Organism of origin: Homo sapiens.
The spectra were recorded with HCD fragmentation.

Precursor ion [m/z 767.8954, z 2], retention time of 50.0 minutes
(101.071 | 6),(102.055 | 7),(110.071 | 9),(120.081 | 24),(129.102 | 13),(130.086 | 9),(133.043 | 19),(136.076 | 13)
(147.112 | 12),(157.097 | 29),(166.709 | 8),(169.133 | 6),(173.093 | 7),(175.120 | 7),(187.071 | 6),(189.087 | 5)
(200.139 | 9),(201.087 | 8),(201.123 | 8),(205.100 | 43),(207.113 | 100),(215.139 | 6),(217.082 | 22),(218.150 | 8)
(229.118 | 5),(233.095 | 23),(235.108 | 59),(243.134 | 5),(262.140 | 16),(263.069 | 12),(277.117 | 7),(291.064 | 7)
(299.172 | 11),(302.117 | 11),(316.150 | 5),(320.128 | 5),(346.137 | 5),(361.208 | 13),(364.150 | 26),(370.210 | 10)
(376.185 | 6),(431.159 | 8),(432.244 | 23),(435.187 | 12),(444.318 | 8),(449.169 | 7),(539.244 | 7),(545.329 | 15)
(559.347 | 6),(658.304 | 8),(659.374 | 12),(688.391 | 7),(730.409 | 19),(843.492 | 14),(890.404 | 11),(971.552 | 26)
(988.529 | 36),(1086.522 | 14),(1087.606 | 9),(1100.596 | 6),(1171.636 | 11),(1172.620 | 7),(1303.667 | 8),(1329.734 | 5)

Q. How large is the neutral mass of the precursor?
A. Evaluating 2 × (m/z − 1.00728) gives 1533.776 Da.

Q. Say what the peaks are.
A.
y1 +K 147.112
y2 +D 262.140
y3 +V 361.208
y4 +A 432.244
y5 +I 545.329
y6 +N 659.374
y7 +A 730.409
y8 +L 843.492
y10 +GA 971.552
y11 +Q[+0.9840] 1100.596
y12 +A 1171.636
b2 +SF 235.108
b3 +E 364.150
b4 +A 435.187
y1-18 129.102
y1-17 130.086
b3-18 346.137
a2 207.113
int(EA-28) 173.093
int(Q[+0.9840]G) 187.071
int(EA) 201.087
int(FE) 277.117
int(LAN) 299.172
int(ALAN) 370.210
imm(E) 102.055
imm(F) 120.081

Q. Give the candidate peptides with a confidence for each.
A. SFEAQ[+0.9840]GALANIAVDK
Confidence: very strong, 99%

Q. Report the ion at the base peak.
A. The signal at m/z 207.113 is annotated a2: the first 2 residues (SF), charge 1+, minus CO.

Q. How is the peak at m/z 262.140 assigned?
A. The peak at m/z 262.140 belongs to y2, i.e. the last 2 residues (DK), charge 1+.